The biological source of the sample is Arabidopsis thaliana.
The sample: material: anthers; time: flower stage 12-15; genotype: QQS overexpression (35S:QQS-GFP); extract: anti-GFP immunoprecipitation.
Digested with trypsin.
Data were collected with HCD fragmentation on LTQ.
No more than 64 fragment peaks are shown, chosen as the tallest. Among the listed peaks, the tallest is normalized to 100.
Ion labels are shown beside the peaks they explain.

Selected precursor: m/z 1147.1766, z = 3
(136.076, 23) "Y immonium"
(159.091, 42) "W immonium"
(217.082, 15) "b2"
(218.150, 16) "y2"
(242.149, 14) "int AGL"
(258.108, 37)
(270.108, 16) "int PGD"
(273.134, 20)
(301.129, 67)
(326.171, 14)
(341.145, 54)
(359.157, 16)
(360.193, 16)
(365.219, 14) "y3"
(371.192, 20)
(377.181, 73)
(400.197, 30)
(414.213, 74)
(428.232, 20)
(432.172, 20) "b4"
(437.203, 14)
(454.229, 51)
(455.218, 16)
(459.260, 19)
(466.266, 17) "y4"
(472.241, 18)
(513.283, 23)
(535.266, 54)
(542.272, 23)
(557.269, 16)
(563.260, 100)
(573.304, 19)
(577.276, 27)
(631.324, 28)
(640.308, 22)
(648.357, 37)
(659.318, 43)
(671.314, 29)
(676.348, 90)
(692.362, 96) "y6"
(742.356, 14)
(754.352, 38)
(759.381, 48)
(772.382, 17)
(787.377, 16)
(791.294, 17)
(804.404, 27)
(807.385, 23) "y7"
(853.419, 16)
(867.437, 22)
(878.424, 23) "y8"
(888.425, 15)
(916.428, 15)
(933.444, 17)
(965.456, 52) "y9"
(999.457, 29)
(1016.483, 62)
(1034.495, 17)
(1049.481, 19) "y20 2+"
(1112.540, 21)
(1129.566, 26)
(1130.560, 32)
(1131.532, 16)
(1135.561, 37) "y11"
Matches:
1. SENTPSYLTGEYPGDYGWDTAGLSADPETFAK (0.90)
Modifications: none; Formula: C153H215N35O56; Theoretical neutral mass: 3438.5052 Da; Precursor error: +0.8 ppm; Matched intensity: 22%; Backbone bonds with an ion: 11 of 31; Stretches of unproven order: S1-E2, N3-T4, P5-Y12, P13-A21, G22-L23, P27-E28, A31-K32